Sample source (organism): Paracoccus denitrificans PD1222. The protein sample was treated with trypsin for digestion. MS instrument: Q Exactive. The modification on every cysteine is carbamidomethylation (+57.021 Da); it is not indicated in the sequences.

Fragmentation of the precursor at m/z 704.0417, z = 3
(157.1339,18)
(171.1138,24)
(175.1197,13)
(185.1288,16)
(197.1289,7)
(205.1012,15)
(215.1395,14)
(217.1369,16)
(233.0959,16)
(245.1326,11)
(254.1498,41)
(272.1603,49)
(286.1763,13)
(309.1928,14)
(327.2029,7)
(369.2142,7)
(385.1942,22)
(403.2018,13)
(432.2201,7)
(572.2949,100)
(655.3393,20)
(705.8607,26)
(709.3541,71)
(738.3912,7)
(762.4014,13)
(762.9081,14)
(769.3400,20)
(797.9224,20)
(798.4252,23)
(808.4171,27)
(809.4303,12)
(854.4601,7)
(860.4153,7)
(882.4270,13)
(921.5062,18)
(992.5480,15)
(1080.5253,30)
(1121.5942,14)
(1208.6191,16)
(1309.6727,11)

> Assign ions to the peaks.
y1 +R 175.1197 | y5 572.2949 | y6 +H 709.3541 | y7 +V 808.4171 | y8 +L 921.5062 | y9 +A 992.5480 | y10 +E 1121.5942 | y11 +S 1208.6191 | y12 +T 1309.6727 | y12^2 655.3393 | y13^2 +T 705.8607 | y14^2 +L 762.4014 | y15^2 +A 797.9224 | y16^2 +I 854.4601 | b2 +GL 171.1138 | b3 +T 272.1603 | b4 +M 403.2018 | b3-H2O 254.1498 | b4-H2O 385.1942 | b16-H2O^2 809.4303 | internal IA-CO 157.1339 | internal IA 185.1288 | internal LT-H2O 197.1289 | internal TM-CO 205.1012 | internal LT 215.1395 | internal MI-CO 217.1369 | internal TM 233.0959 | internal MI 245.1326 | internal ALT 286.1763 | y14^2 iso1 762.9081 | y15^2 iso1 798.4252

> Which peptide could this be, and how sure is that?
GLTMIALTTSEALVHPWGGR
How sure: 99%

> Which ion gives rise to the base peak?
For m/z 572.2949, the assignment is y5: the last 5 residues (PWGGR), charge 1+.

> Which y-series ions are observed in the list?
y1, y5, y6, y7, y8, y9, y10, y11, y12, y13, y14, y15 and y16.